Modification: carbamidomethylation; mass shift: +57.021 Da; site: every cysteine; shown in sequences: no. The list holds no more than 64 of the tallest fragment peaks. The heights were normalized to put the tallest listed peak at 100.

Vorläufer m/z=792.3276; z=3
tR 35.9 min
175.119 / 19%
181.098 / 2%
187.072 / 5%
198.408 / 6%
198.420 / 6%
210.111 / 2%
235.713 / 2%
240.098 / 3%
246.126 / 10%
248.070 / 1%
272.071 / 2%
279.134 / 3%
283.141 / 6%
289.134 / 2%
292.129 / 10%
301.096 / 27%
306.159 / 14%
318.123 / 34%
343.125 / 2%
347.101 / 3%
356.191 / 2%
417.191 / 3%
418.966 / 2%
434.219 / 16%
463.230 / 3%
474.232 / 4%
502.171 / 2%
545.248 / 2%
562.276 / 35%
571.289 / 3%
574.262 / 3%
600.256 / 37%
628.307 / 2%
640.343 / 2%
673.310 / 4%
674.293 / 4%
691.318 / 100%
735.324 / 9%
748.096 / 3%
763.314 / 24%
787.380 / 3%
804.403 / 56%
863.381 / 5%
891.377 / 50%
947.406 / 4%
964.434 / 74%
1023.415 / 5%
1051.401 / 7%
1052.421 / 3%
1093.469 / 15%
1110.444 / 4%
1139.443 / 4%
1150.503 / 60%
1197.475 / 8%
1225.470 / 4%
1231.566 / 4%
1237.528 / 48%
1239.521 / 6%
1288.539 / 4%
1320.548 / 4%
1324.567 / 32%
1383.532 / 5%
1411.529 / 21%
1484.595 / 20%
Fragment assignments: 175.119 y1, 306.159 y2, 434.219 y3, 562.276 y4, 691.318 y5, 804.403 y6, 964.434 y7, 1093.469 y8, 1150.503 y9, 1237.528 y10, 1324.567 y11, 1484.595 y12, 318.123 b2, 600.256 b5, 763.314 b6, 891.377 b7, 1051.401 b8, 1225.470 b10, 1411.529 b12, 289.134 y2-NH3, 417.191 y3-NH3, 545.248 y4-NH3, 673.310 y5-H2O, 674.293 y5-NH3, 787.380 y6-NH3, 947.406 y7-NH3, 301.096 b2-NH3, 735.324 a6, 863.381 a7, 1023.415 a8, 1197.475 a10, 1383.532 a12, 187.072 internal GE, 248.070 internal CS, 283.141 internal PGQ, 292.129 internal QY, 347.101 internal GEC, 574.262 internal PGQYQ
Rank 1: CR[Deamidated]PGQYQCSSGECIEQQMR, probability 90%
Mods: citrullination on R2; Mass error: +2.1 ppm; Intensity explained: 90%; Bond coverage: 15 of 18; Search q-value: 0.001; Observed mass: 2373.961 Da; Residues the ladder does not order: C1-R2, P3-Q5

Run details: The sample is from Schistosoma mansoni. Sample details: material: esophageal fragment; time: adult, 45 days after mouse infection. enzyme=trypsin.